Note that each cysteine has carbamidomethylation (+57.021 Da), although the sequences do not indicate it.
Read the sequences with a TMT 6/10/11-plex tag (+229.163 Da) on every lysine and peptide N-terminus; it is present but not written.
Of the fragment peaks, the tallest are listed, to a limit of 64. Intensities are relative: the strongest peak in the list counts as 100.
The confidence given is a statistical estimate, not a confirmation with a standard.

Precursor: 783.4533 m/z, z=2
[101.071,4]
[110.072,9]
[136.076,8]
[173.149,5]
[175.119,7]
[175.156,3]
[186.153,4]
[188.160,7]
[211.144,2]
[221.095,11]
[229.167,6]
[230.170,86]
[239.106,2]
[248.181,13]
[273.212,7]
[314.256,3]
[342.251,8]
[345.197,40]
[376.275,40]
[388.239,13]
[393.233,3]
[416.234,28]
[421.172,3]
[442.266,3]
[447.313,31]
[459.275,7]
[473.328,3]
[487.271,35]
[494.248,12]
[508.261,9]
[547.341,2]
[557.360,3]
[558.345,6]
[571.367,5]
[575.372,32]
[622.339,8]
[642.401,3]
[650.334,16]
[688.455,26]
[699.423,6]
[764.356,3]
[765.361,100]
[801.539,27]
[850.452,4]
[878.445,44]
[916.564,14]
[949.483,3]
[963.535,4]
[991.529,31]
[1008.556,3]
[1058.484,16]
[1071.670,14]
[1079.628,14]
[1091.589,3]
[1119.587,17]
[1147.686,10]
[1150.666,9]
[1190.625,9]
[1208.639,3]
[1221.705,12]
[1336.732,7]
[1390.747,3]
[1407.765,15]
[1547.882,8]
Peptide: DAAYDIIQAK
Conf.: 99%
Modified residues: only the fixed ones
Formula: C65[13C]8H118N14[15N]2O21
Theoretical neutral mass: 1564.8867 Da
Error: +3.4 ppm
Share of listed intensity explained: 75%
Source protein: L-lactate dehydrogenase 1 (ldh1, P65255)
Residues: 220-229
Peak assignments: 101.071 (imm. Q); 136.076 (imm. Y); 230.170 (cleaved tag); 345.197 (b1); 376.275 (y1); 388.239 (a2); 416.234 (b2); 421.172 (int. AAYD); 447.313 (y2); 459.275 (a3); 487.271 (b3); 557.360 (y3-H2O); 558.345 (y3-NH3); 575.372 (y3); 622.339 (a4); 650.334 (b4); 688.455 (y4); 765.361 (b5); 801.539 (y5); 850.452 (a6); 878.445 (b6); 916.564 (y6); 963.535 (a7); 991.529 (b7); 1079.628 (y7); 1091.589 (a8); 1119.587 (b8); 1150.666 (y8); 1190.625 (b9); 1221.705 (y9)

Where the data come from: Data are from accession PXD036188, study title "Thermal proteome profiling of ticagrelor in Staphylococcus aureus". Species sampled: Staphylococcus aureus. Experimental condition: tmt mix: ticagrelor doses and temperatures (2D thermal proteome profiling). Digestion of the proteins employed trypsin. The data come from Q Exactive.